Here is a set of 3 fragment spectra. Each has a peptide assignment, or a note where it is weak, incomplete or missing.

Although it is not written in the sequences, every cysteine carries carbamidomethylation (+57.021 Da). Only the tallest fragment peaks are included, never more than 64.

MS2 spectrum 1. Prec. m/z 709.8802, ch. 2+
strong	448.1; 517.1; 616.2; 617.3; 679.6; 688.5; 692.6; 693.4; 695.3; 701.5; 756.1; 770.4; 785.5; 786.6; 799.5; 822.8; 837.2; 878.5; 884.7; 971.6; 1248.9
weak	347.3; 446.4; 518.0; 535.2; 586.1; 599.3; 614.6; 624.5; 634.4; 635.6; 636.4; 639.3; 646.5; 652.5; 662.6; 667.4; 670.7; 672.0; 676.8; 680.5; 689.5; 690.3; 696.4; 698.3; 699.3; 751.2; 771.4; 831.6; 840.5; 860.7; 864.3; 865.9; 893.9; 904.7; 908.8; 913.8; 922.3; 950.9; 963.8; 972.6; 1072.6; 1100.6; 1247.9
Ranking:
  [+43.0058]-QFESVPELVSLK	highly likely
Chemical formula: C64H103N15O21; Calculated monoisotopic mass: 1417.7453 Da; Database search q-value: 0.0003; Species: Bacillus subtilis; Order taken from the database: E7-L8, S10-K12
Identified fragments:
ion	m/z
y7	785.5
b5-18	616.2
y6	688.5
y7 isotope	786.6
b4-18	517.1
b3	448.1
y9	971.6
y8	884.7
y9 isotope	972.6
b5	634.4
y10	1100.6
b9	1072.6
y11^2	624.5
y6 isotope	689.5
y3	347.3
b4	535.2
y4	446.4

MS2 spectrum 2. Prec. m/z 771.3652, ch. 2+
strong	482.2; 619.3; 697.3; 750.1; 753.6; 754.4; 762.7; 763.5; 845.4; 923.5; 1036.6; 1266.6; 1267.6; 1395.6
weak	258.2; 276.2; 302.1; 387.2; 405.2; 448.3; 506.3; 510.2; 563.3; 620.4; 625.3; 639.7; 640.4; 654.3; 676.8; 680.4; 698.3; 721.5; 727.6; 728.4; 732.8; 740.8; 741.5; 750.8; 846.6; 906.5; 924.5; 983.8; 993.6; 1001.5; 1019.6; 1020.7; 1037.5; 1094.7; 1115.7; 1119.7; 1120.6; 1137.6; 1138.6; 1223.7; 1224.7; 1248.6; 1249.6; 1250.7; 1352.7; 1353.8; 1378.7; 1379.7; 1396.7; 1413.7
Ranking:
  [+43.0058]-GYYNRPELTEEK	highly likely
Chemical formula: C67H100N18O24; Calculated monoisotopic mass: 1540.7158 Da; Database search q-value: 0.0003; Species: Bacillus subtilis; Order taken from the database: P6-E7
Identified fragments:
ion	m/z
precursor-18^2	762.7
b10	1266.6
b11	1395.6
b7	923.5
y5	619.3
y7	845.4
b8	1036.6
b5	697.3
b10 isotope	1267.6
y10^2	639.7
y4	506.3
b11 isotope	1396.7
b10-17	1249.6
b11-17	1378.7
b9	1137.6
y3-18	387.2
y2	276.2
b7 isotope	924.5
b8 isotope	1037.5
y2-18	258.2
b10-17 isotope	1250.7
y11^2	721.5
b9 isotope	1138.6
y9	1115.7
b9-17	1120.6
b5 isotope	698.3
b5-17	680.4
y7 isotope	846.6
y8	1001.5
b7-17	906.5
b9-18	1119.7
b11-17 isotope	1379.7
b10-18	1248.6
y5 isotope	620.4
b8-17	1019.6
y3	405.2

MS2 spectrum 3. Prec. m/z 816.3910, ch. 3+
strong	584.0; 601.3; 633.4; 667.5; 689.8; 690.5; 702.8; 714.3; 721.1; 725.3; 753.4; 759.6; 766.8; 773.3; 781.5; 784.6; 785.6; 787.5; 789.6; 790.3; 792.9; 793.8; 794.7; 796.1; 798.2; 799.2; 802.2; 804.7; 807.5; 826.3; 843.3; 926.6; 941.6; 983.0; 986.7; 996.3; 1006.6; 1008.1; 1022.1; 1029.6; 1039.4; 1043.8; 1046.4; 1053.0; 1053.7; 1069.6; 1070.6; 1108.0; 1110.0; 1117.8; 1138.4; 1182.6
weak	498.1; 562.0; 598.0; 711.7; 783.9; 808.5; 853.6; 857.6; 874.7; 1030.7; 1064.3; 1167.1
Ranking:
  [+43.0058]-EGISHSFIDHVLSEQEYAQSK	more likely than not
Identified fragments:
ion	m/z
b10^2	584.0
y10	1182.6
b11^2	633.4
y18^2	1053.0
b14^2	798.2
y9	1069.6
b9	1029.6
y9 isotope	1070.6
y6	725.3
b16^2	926.6
b17^2	1008.1
b18^2	1043.8
y20^2	1138.4
b9 isotope	1030.7

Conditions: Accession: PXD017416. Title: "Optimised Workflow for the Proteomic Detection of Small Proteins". Species sampled: Bacillus subtilis subsp. subtilis str. 168. Recorded for this sample: strain: 168 trp+; material: cells; extract: Lys-C digest; method: LTQ Orbitrap Elite, CID. Fragmentation technique: CID. Fragment tolerance: 0.5 m/z.